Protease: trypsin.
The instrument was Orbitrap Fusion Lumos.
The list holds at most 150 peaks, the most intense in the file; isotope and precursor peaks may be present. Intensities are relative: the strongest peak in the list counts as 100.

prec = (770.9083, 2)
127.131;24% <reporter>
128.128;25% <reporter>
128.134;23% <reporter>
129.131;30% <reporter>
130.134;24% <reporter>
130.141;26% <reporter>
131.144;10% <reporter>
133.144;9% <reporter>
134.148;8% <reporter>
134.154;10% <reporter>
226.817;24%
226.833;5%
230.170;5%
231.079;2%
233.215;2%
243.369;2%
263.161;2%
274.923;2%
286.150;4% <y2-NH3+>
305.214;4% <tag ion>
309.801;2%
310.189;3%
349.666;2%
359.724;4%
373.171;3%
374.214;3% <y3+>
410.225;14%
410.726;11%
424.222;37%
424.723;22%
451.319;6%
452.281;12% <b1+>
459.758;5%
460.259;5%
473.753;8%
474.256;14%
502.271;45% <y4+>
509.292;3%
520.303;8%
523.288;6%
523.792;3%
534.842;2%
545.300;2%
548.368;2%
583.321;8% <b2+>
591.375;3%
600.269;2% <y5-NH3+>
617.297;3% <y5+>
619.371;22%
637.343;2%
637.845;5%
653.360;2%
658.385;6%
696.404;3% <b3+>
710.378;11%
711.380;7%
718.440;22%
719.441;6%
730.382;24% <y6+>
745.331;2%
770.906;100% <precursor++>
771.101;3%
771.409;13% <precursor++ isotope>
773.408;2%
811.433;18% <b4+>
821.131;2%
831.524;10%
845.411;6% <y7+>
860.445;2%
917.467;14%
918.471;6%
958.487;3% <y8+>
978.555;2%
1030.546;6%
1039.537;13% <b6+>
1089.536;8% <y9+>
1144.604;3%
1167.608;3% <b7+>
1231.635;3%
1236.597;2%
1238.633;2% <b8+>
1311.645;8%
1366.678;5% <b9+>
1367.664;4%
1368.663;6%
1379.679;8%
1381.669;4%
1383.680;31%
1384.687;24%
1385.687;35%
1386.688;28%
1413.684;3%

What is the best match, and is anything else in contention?
(tmtpro)-FMIDIDQAQR
Posterior probability: 0.99
Probably mixed in: (tmtpro)-NTVVIM(ox)TSNLGSDLIQER [z=3] - 520.30 = b2+, 545.30 = y4+, 619.37 = b3+, 658.39 = y5+, 718.44 = b4+, 773.41 = y6+, 831.52 = b5+, 860.45 = y7+, 917.47 = y8+, 978.56 = b6+, 1030.55 = y9+